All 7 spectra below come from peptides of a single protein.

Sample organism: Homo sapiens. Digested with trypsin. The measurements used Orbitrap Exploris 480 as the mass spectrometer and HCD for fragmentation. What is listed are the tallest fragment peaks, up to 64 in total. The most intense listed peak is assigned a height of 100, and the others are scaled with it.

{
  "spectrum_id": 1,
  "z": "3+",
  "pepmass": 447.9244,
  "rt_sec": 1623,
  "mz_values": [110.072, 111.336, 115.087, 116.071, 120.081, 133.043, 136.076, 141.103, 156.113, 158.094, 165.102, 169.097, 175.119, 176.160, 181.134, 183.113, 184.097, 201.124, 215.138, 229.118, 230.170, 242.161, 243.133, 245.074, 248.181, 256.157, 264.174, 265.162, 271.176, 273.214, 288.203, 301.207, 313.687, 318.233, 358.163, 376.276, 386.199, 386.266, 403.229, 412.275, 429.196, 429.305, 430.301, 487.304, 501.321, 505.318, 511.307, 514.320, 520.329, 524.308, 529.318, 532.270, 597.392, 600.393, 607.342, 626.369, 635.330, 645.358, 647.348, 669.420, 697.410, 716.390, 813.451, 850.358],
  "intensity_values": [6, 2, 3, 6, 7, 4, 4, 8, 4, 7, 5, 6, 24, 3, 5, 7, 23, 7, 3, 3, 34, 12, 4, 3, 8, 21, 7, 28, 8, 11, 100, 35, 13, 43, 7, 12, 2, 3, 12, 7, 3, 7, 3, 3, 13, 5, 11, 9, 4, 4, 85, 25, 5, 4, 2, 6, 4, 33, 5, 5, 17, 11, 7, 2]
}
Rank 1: [TMT6plex]-AK[Succinyl]PALEDLR [0.90]
Marked peaks:
y1 +R 175.119
y2 +L 288.203
y3 +D 403.229
y4 +E 532.270
y5 +L 645.358
y6 +A 716.390
y7 +P 813.451
b1 +[TMT6plex]-A 301.207
b2 +K[Succinyl] 529.318
b2++ 265.162
b3 +P 626.369
b3++ 313.687
b4 +A 697.410
y1-NH3 158.094
y2-NH3 271.176
y3-NH3 386.199
b2-H2O 511.307
b2-H2O++ 256.157
a1 273.214
a2 501.321
int. PA-CO 141.103
int. PA 169.097
int. DL-CO 201.124
int. LE-CO 215.138
int. DL 229.118
int. LE 243.133
int. LED 358.163
int. ALED 429.196
tag ion 230.170

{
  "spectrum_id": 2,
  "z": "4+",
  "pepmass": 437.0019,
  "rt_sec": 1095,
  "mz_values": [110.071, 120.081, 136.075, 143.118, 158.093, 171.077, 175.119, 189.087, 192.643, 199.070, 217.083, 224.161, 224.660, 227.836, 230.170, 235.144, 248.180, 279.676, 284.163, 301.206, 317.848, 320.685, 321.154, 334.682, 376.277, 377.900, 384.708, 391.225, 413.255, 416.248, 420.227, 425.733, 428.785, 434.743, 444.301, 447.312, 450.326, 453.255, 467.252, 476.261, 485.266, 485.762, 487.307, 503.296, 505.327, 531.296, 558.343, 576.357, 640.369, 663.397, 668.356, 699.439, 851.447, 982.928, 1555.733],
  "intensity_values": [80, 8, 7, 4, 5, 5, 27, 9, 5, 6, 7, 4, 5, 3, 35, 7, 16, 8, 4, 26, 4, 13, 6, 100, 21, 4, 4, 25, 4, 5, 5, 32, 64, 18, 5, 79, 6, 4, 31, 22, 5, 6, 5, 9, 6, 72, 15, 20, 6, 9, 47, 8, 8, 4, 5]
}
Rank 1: [TMT6plex]-ATEHLSTLSEK[TMT6plex]A [0.99]
Marked peaks:
y2 +K[TMT6plex]A 447.312
y2++ 224.161
y3 +E 576.357
y4 +S 663.397
b1 +[TMT6plex]-A 301.206
b3 +TE 531.296
b4 +H 668.356
b4++ 334.682
b5++ +L 391.225
b6++ +S 434.743
b7++ +T 485.266
y3-H2O 558.343
y3-H2O++ 279.676
b6-H2O++ 425.733
b7-H2O++ 476.261
a3 503.296
int. ST-H2O 171.077
int. ST 189.087
int. SE-H2O 199.070
int. SE 217.083
int. EK[TMT6plex] 487.307
imm(H) 110.071
tag ion 230.170

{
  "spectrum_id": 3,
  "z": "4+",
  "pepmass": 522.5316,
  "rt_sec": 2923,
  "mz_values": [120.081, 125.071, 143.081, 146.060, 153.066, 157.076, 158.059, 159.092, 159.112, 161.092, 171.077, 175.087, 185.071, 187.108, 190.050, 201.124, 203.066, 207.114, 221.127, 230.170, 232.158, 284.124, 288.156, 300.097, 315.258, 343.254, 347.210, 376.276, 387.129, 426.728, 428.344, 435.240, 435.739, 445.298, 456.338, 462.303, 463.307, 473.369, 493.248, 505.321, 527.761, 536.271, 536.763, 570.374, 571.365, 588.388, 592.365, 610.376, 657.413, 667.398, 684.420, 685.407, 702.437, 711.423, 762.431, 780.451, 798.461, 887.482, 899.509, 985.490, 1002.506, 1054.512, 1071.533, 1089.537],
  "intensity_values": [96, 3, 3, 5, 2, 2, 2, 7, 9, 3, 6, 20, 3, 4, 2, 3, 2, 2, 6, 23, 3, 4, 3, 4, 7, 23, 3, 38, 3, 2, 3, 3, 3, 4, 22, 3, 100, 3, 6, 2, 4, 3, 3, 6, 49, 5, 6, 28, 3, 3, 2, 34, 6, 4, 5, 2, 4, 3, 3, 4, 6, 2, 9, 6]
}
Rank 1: [TMT6plex]-LLDNW[Oxidation]DSVTSTFSK[TMT6plex] [0.90]
Marked peaks:
y1 +K[TMT6plex] 376.276
y2 +S 463.307
y2++ 232.158
y3 +F 610.376
y4 +T 711.423
y5 +S 798.461
y6 +T 899.509
b1 +[TMT6plex]-L 343.254
b2 +L 456.338
b3 +D 571.365
b4 +N 685.407
b5 +W[Oxidation] 887.482
b6 +D 1002.506
b7 +S 1089.537
y2-H2O 445.298
y3-H2O 592.365
y4-H2O++ 347.210
y5-H2O 780.451
b4-H2O 667.398
b6-NH3 985.490
b7-H2O 1071.533
a1 315.258
a2 428.344
a4 657.413
int. SV-CO 159.112
int. SV 187.108
int. VT 201.124
int. DS 203.066
int. SVT 288.156
imm(F) 120.081
imm(W) 159.092
tag ion 230.170

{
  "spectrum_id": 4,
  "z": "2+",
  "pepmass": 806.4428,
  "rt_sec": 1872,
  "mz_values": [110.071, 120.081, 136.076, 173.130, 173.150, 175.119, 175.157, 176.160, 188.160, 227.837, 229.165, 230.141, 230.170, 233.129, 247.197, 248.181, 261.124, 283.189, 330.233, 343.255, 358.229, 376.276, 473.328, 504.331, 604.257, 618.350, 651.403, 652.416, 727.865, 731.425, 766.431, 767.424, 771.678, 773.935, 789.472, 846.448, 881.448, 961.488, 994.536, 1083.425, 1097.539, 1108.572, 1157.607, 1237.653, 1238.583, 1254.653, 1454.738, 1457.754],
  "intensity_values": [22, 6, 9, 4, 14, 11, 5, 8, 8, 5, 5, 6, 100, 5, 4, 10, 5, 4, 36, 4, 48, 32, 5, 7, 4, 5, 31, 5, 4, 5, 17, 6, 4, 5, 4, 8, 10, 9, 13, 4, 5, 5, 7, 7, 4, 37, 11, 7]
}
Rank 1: [TMT6plex]-QPYLDDFQK[TMT6plex] [0.99]
Marked peaks:
y1 +K[TMT6plex] 376.276
y2 +Q 504.331
y3 +F 651.403
y4 +D 766.431
y5 +D 881.448
y6 +L 994.536
y7 +Y 1157.607
y8 +P 1254.653
b1 +[TMT6plex]-Q 358.229
b3 +PY 618.350
b4 +L 731.425
b5 +D 846.448
b6 +D 961.488
b7 +F 1108.572
y8-NH3 1237.653
a1 330.233
int. PY-CO 233.129
int. PY 261.124
imm(F) 120.081
imm(Y) 136.076
tag ion 230.170

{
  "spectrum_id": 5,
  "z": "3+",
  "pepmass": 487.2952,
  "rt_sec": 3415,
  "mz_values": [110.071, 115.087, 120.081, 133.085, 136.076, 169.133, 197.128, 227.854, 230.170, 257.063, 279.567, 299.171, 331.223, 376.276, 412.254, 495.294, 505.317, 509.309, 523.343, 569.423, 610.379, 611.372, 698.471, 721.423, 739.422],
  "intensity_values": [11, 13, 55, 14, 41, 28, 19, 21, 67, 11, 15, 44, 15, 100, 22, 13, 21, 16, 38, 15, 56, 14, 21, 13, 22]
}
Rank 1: QGLLPVLESFK[TMT6plex] [0.99]
Marked peaks:
y1 +K[TMT6plex] 376.276
y2 +F 523.343
y3 +S 610.379
y4 +E 739.422
b3 +QGL 299.171
b4 +L 412.254
b5 +P 509.309
int. PV-CO 169.133
int. PV 197.128
imm(F) 120.081
tag ion 230.170

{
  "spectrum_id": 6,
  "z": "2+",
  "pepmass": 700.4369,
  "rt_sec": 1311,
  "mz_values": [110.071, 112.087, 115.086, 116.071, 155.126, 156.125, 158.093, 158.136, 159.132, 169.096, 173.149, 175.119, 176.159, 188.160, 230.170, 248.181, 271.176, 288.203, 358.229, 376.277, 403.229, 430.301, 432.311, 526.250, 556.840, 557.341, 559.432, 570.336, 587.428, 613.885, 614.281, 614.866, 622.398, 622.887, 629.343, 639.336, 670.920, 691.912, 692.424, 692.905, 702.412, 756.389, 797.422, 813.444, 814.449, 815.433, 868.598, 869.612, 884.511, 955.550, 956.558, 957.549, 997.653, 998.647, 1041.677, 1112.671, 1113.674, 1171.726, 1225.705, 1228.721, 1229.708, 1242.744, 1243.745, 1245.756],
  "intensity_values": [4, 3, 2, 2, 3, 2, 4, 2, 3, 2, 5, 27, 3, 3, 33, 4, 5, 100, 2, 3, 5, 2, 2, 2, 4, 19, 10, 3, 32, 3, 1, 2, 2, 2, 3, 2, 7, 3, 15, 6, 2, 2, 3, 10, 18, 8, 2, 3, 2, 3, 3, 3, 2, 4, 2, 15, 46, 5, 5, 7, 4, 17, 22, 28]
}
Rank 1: [TMT6plex]-K[TMT6plex]PALEDLR [0.98]
Marked peaks:
y1 +R 175.119
y2 +L 288.203
y3 +D 403.229
y7 813.444
b1 +[TMT6plex]-K[TMT6plex] 587.428
b4 +PAL 868.598
b5 +E 997.653
b6 +D 1112.671
b6++ 556.840
y1-NH3 158.093
y2-NH3 271.176
a1 559.432
int. PALED 526.250
int. PALEDL 639.336
imm(R-NH3) 112.087
tag ion 230.170

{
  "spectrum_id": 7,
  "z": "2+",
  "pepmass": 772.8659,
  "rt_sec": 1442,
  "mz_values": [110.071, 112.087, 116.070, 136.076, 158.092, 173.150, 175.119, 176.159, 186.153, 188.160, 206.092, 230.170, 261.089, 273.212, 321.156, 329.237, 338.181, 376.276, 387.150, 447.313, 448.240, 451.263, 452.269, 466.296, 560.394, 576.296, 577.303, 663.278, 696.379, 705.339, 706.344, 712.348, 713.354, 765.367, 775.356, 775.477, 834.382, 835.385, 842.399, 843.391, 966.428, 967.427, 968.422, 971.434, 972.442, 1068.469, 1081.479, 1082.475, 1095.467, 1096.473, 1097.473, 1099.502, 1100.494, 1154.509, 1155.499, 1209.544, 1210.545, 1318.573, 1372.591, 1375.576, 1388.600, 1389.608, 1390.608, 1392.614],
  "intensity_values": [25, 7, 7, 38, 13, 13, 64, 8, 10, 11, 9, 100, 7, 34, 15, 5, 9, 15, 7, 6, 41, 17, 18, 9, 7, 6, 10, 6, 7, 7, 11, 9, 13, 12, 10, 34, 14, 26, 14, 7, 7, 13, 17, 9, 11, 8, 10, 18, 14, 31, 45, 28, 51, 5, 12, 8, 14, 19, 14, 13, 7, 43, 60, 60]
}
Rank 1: [TMT6plex]-W[Dioxidation]QEEMELYR [0.90]
Marked peaks:
y1 +R 175.119
y2 +Y 338.181
y3 +L 451.263
b1 +[TMT6plex]-W[Dioxidation] 448.240
b2 +Q 576.296
b3 +E 705.339
b4 +E 834.382
y1-NH3 158.092
y2-NH3 321.156
int. QEE 387.150
imm(R-NH3) 112.087
imm(Y) 136.076
tag ion 230.170

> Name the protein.
Apolipoprotein A-I (APOA1, P02647).

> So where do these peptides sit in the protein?
LLDNWDSVTSTFSK (70-83), QPYLDDFQK (122-130), WQEEMELYR (132-140), ATEHLSTLSEKA (220-231), AKPALEDLR (231-239), KPALEDLR (232-239), QGLLPVLESFK (240-250).

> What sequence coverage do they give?
They cover 63 of 267 residues (24%).